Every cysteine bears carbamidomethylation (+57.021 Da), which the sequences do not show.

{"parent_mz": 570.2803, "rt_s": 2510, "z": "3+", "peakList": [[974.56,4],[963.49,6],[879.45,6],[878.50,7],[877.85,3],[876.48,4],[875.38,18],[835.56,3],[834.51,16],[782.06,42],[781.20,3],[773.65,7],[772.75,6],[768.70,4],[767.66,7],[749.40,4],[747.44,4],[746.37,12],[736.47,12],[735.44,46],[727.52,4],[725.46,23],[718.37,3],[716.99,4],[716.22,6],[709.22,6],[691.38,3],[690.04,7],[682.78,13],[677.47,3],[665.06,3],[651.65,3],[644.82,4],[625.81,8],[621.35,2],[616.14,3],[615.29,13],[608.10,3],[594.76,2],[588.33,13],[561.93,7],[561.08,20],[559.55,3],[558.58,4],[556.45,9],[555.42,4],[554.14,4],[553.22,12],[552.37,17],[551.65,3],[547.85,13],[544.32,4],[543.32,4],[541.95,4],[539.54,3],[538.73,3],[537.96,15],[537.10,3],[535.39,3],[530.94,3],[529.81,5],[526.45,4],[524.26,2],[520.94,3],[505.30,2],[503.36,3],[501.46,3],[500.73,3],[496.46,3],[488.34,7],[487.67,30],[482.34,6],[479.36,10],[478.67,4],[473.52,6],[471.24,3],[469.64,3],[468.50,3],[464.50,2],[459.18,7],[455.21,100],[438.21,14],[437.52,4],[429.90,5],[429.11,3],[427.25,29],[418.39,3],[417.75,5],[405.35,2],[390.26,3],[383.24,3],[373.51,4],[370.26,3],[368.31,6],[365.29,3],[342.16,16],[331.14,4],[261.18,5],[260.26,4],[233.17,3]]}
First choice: RTGNDAMEVFEQALK (confidence 0.99)
Modifications: none
Chemical formula: C72H117N21O25S
Theoretical neutral mass: 1707.8250 Da
Precursor error: -3.5 ppm
Share of listed intensity explained: 39%
From protein: Small ribosomal subunit protein uS7 (rpsG, P21469)
Organism: Bacillus subtilis
Peak annotations: y6 735.44; b14++ 782.06; b9++ 487.67; b13++ 725.46; b10++ 561.08; b8 875.38; b10-H2O++ 552.37; y7 834.51; b8++ 438.21; y9++ 547.85; b6 615.29; y5 588.33; y6 isotope 736.47; b7 746.37; y8 963.49; b7 isotope 747.44; b8 isotope 876.48; y2 260.26; y7 isotope 835.56; b6 isotope 616.14

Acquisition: The sample analysed here came from Bacillus subtilis subsp. subtilis str. 168. Experimental condition: strain: 168 trp+; material: cells (intracellular proteins); extract: Lys-C digest; method: LTQ Orbitrap Elite, CID. The experiment used CID for fragmentation. Fragment masses are of low resolution, good to about 0.5 m/z.